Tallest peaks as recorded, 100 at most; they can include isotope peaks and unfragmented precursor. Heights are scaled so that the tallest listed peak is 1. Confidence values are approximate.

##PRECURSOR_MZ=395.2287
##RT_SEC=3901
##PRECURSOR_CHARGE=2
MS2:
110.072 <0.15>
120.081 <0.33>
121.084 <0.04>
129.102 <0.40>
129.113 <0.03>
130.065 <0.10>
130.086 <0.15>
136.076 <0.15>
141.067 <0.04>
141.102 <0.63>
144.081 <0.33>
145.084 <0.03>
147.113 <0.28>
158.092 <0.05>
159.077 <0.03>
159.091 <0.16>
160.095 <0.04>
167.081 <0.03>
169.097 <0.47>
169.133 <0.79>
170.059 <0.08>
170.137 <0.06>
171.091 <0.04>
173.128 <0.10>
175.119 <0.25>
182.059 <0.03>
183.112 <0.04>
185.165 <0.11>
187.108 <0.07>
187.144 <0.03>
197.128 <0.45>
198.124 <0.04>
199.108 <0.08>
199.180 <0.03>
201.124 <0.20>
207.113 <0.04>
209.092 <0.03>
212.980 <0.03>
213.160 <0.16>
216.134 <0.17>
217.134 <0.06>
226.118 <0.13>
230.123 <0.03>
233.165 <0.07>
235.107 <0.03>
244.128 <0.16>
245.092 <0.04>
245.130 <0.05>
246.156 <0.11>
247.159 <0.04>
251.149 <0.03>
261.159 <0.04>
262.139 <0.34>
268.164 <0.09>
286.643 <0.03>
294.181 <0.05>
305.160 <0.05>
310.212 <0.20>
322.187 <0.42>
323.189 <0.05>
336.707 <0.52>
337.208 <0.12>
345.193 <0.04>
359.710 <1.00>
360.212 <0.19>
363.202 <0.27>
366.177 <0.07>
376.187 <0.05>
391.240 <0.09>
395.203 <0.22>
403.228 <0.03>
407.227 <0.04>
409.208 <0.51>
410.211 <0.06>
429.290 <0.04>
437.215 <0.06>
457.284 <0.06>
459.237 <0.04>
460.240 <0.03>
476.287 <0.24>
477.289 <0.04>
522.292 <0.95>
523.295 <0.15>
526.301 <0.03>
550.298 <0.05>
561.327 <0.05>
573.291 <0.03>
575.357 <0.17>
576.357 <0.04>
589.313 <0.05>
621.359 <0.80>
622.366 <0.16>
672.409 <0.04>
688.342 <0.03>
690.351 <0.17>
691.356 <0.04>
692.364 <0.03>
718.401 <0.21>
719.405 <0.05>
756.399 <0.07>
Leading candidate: APVLFS[Formyl]K
Certainty: 90%
PTMs: formylation on S6 | Elemental formula: C38H60N8O10 | Calculated monoisotopic mass: 788.4432 Da | Share of listed intensity explained: 58% | Cleavages seen: 6 of 6 | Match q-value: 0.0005 | From protein: NAD(P) transhydrogenase, mitochondrial (Nnt, Q61941) | Order not fixed by the main ion series: none
Labelled peaks: immonium F (120.081), immonium F isotope (121.084), y1-H2O (129.102), y1-NH3 (130.086), a2 (141.102), y1 (147.113), b2 (169.097), int(PV-CO) (169.133), int(PV-CO) isotope (170.137), int(VL-CO) (185.165), int(PV) (197.128), int(VL) (213.160), int(LF-CO) (233.165), y2-H2O (244.128), y2-H2O isotope (245.130), int(LF) (261.159), y2 (262.139), b3 (268.164), int(PVL) (310.212), y6 2+ (359.710), y6 2+ isotope (360.212), int(LFS[Formyl]) (376.187), y3 (409.208), y3 isotope (410.211), y4 (522.292), y4 isotope (523.295), y5 (621.359), y5 isotope (622.366)

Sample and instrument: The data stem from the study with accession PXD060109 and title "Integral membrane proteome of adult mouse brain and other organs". The analysed material came from Mus musculus. Sample conditions: genotype: wild type; material: heart; extract: integral membrane fraction (carbonate-extracted); time: adult. enzyme=trypsin.